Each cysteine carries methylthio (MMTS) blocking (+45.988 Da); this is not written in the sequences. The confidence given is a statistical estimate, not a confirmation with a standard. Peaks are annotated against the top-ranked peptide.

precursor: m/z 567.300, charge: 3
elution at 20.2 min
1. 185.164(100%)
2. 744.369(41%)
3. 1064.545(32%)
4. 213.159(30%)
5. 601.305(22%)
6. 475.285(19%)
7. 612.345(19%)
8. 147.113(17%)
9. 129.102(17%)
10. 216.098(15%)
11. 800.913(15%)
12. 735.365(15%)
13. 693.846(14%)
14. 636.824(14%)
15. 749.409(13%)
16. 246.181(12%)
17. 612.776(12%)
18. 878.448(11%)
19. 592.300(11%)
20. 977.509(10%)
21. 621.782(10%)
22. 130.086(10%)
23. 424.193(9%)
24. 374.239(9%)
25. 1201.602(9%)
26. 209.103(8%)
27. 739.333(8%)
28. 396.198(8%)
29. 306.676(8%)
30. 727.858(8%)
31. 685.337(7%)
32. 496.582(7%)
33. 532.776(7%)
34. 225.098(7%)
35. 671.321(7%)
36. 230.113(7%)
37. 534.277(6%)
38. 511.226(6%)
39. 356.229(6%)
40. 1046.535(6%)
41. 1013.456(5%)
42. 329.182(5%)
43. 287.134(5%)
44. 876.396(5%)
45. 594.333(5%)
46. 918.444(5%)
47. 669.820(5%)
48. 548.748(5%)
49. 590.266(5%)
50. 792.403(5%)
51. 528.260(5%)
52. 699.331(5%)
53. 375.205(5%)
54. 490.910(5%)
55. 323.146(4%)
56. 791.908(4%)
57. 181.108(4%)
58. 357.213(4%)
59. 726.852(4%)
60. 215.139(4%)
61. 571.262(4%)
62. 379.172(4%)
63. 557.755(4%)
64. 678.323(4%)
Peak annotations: 147.113 y1 +K | 246.181 y2 +V | 374.239 y3 +Q | 475.285 y4 +T | 612.345 y5 +H | 306.676 y5(2+) | 749.409 y6 +H | 375.205 y6(2+) | 878.448 y7 +E | 977.509 y8 +V | 1064.545 y9 +S | 532.776 y9(2+) | 1201.602 y10 +H | 601.305 y10(2+) | 636.824 y11(2+) +A | 693.846 y12(2+) +N | 744.369 y13(2+) +T | 496.582 y13(3+) | 800.913 y14(2+) +L | 534.277 y14(3+) | 213.159 b2 +VL | 727.858 b13(2+) | 129.102 y1-18 | 130.086 y1-17 | 356.229 y3-18 | 357.213 y3-17 | 594.333 y5-18 | 1046.535 y9-18 | 592.300 y10-18(2+) | 685.337 y12-17(2+) | 735.365 y13-18(2+) | 791.908 y14-18(2+) | 792.403 y14-17(2+) | 185.164 a2 | 181.108 AH-28 internal | 209.103 AH internal | 215.139 LT internal | 216.098 TN internal | 225.098 HS internal | 230.113 TQ internal | 287.134 TNA internal | 323.146 NAH internal | 329.182 LTN internal | 424.193 TNAH internal
Best candidate: VLTNAHSVEHHTQVK
Reliability: 0.99
Mods: none
Chemical formula: C73H118N24O23
Theoretical neutral mass: 1698.8802 Da
Intensity explained: 84%
Bond coverage: 14 of 14
Precursor neutral mass: 1698.878 Da

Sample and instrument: The biological source of the sample is Marchantia polymorpha. Proteins were digested with trypsin. Instrument = Orbitrap Exploris 480; fragmentation = HCD.